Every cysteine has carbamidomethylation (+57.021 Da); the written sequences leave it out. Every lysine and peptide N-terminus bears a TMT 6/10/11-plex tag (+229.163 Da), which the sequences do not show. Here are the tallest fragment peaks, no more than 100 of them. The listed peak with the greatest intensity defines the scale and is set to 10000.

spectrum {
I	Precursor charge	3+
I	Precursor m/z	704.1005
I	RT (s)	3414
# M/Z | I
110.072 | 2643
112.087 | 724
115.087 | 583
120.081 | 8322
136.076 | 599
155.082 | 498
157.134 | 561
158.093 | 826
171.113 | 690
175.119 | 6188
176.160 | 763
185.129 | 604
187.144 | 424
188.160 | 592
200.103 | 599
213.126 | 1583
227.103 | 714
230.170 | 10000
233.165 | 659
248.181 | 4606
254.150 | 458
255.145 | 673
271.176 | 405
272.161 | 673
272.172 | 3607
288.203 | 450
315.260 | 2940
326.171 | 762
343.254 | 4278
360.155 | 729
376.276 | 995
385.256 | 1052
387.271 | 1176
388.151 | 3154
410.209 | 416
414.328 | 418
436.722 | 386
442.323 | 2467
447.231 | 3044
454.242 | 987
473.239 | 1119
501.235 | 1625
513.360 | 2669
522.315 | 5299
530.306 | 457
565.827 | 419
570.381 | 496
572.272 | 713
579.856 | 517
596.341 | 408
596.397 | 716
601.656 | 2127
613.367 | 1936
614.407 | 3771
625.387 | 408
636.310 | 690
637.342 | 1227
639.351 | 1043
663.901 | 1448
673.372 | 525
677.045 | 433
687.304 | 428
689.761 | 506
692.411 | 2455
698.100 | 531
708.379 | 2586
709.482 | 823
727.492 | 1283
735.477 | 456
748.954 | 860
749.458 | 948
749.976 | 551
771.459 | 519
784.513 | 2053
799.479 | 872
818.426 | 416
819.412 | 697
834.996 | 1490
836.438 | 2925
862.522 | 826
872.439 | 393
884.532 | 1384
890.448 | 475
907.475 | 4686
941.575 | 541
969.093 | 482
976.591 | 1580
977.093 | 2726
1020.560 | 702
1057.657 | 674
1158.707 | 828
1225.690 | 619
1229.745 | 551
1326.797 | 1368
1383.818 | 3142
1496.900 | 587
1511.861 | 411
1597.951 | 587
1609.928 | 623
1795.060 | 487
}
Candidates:
* IVATIGPATSKPEVLR (99%)
Molecular formula: C90[13C]8H170N22[15N]2O26
Calculated monoisotopic mass: 2109.2927 Da
Matched intensity: 45%
Bonds covered: 13 of 15
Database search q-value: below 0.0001
Organism: Synechococcus elongatus
Measured neutral mass: 2109.280 Da
Fragment matches: {"y1": 175.12, "y2": 288.20, "y3": 387.27, "y5": 613.37, "y7": 1057.66, "y8": 1158.71, "y8^2": 579.86, "y9": 1229.75, "y10": 1326.80, "y10^2": 663.90, "y11": 1383.82, "y11^2": 692.41, "y12": 1496.90, "y12^2": 748.95, "y13": 1597.95, "y13^2": 799.48, "y14^2": 835.00, "y15^2": 884.53, "b1": 343.25, "b2": 442.32, "b3": 513.36, "b4": 614.41, "b5": 727.49, "b6": 784.51, "b13^2": 862.52, "y1-17": 158.09, "y2-17": 271.18, "y5-17": 596.34, "b4-18": 596.40, "b5-18": 709.48, "a1": 315.26, "a2": 414.33, "p-18^3": 698.10, "internal-VAT-18": 254.15, "internal-VAT": 272.16, "internal-PEV": 326.17, "Imm-R-17": 112.09, "cleaved tag": 230.17, "y12^2 13C": 749.46}

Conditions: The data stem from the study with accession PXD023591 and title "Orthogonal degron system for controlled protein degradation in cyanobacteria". Material from Synechococcus elongatus PCC 7942 = FACHB-805 was analysed. The sample: strain: PCC 7942; method: TMT labelling, nanoLC-MS/MS Q Exactive HF-X, HCD DDA; mixed conditions: uninduced, 2 h induced, 4 h induced degron system (3 replicates each). The enzyme used for digestion was trypsin.